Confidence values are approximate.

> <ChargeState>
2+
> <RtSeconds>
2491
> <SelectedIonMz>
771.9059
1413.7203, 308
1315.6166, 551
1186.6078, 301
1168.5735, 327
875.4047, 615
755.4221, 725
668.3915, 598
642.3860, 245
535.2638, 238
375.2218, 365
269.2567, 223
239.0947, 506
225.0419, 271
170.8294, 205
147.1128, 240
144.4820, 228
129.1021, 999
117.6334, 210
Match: KVESGGSETPPVVEK, 90%
Formula: C66H111N17O25; Theoretical neutral mass: 1541.7937 Da; Precursor error: +2.3 ppm; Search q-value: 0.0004; Precursor neutral mass: 1541.797 Da
Assigned peaks:
147.1128	y1
375.2218	y3
668.3915	y6
1186.6078	y12
1315.6166	y13
875.4047	b9
535.2638	b11²⁺
1168.5735	b12
129.1021	y1-H2O

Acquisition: Material from Arabidopsis thaliana was analysed. Recorded for this sample: material: seedlings; time: 8 days growth, 6 h biotin labelling; medium: liquid medium; extract: streptavidin-purified biotinylated proteins, on-bead trypsin digest. The enzyme used for digestion was trypsin. Recorded on Q Exactive Plus.